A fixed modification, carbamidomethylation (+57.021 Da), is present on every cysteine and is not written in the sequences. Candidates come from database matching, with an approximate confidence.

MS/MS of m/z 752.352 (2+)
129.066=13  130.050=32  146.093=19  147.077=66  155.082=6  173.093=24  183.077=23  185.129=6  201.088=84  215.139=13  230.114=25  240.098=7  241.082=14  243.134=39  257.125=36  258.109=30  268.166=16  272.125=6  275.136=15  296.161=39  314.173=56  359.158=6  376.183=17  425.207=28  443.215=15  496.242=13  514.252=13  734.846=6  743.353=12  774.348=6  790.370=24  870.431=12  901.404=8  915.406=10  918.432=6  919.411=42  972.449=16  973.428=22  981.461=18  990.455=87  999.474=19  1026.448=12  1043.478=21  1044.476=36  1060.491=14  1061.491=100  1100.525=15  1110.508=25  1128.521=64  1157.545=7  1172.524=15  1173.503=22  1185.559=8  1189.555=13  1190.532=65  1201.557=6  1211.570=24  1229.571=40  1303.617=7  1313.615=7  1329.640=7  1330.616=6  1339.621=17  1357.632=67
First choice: EALEAAEREETQQ
Chance of being right: 99%
Other candidates: none close
Modifications: none
Chemical formula: C60H98N18O27
Calculated monoisotopic mass: 1502.6849 Da
Explained intensity: 89%
Observed mass: 1502.689 Da
Residues whose order the peaks leave open: E1-A2
Fragment ions:
- 129.066: y1-H2O
- 130.050: y1-NH3
- 147.077: y1
- 173.093: a2
- 183.077: b2-H2O
- 185.129: internal AL
- 201.088: b2
- 215.139: internal LE-CO
- 230.114: internal TQ
- 243.134: internal LE
- 257.125: y2-H2O
- 258.109: y2-NH3
- 272.125: internal EAA
- 275.136: y2
- 296.161: b3-H2O
- 314.173: b3
- 359.158: y3-NH3
- 376.183: y3
- 425.207: b4-H2O
- 443.215: b4
- 496.242: b5-H2O
- 514.252: b5
- 743.353: precursor-H2O^2+
- 790.370: y6
- 870.431: b8
- 901.404: y7-H2O
- 919.411: y7
- 972.449: y8-H2O
- 973.428: y8-NH3
- 981.461: b9-H2O
- 990.455: y8
- 999.474: b9
- 1043.478: y9-H2O
- 1044.476: y9-NH3
- 1061.491: y9
- 1100.525: a10
- 1110.508: b10-H2O
- 1128.521: b10
- 1172.524: y10-H2O
- 1173.503: y10-NH3
- 1190.532: y10
- 1211.570: b11-H2O
- 1229.571: b11
- 1303.617: y11
- 1329.640: a12
- 1339.621: b12-H2O
- 1357.632: b12

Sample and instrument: The sample comes from Homo sapiens. Note that fragmentation was by HCD.